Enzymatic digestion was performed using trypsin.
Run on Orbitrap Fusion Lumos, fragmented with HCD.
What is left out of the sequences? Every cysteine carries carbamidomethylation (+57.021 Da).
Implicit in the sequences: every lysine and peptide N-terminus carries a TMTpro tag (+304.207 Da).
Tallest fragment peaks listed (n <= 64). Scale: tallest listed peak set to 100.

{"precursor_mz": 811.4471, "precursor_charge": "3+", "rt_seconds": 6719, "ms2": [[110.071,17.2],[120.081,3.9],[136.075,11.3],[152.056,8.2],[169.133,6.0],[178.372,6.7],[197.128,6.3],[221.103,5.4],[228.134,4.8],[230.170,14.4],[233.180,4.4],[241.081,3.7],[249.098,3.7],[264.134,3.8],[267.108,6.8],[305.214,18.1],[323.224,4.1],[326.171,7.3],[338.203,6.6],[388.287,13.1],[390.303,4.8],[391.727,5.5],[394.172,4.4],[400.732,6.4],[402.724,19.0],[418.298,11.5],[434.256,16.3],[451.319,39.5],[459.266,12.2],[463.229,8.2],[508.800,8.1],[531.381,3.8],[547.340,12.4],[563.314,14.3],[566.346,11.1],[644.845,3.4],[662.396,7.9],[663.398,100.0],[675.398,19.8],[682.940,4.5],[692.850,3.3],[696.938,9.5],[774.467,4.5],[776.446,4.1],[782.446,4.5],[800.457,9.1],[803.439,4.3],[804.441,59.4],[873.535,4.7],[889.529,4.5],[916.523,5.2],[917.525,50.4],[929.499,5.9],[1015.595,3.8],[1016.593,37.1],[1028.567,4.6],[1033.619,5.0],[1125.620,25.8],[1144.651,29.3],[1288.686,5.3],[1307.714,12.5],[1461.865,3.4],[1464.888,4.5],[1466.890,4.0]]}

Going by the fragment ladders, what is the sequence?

The precursor sits at m/z 811.4471 with charge 3+, so the neutral mass is 2431.319 Da.

Starting from water plus a proton (19.018), the y series reads from the C-terminus:
y1 451.319: +432.301 = K(+304.21)
y2 566.346: +115.027 = D
y3 663.398: +97.052 = P
y4 800.457: +137.059 = H
y5 929.499: +129.042 = E
y6 1028.567: +99.068 = V
y7 1125.620: +97.053 = P
y8 1288.686: +163.066 = Y
End of the y ladder to MH+: 1143.64 = a stretch of undetermined residues

b ladder, read from the N-terminal end, beginning with a proton (1.007):
b1 434.256: +433.249 = E with the terminal +304.21
b2 547.340: +113.084 = L/I
b3 675.398: +128.058 = Q
b4 804.441: +129.043 = E
b5 917.525: +113.084 = L/I
b6 1016.593: +99.068 = V
b7 1144.651: +128.058 = Q
b8 1307.714: +163.063 = Y

Record: peptide ELQELVQYPVEHPDK, matched; mass 2431.324 Da, calculated. Telling L from I takes more than these masses.

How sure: confident
Matched peaks:
  451.319 y1+
  566.346 y2+
  663.398 y3+
  800.457 y4+
  400.732 y4++
  929.499 y5+
  1028.567 y6+
  1125.620 y7+
  563.314 y7++
  1288.686 y8+
  644.845 y8++
  434.256 b1+
  547.340 b2+
  675.398 b3+
  804.441 b4+
  917.525 b5+
  1016.593 b6+
  1144.651 b7+
  1307.714 b8+
  782.446 y4-H2O+
  391.727 y4-H2O++
  776.446 a4+
  889.529 a5+
  169.133 int. PV-CO
  197.128 int. PV
  228.134 int. VQ
  249.098 int. EH-H2O
  267.108 int. EH
  326.171 int. PVE
  463.229 int. PVEH
  110.071 Imm-H
  136.075 Imm-Y
  305.214 cleaved tag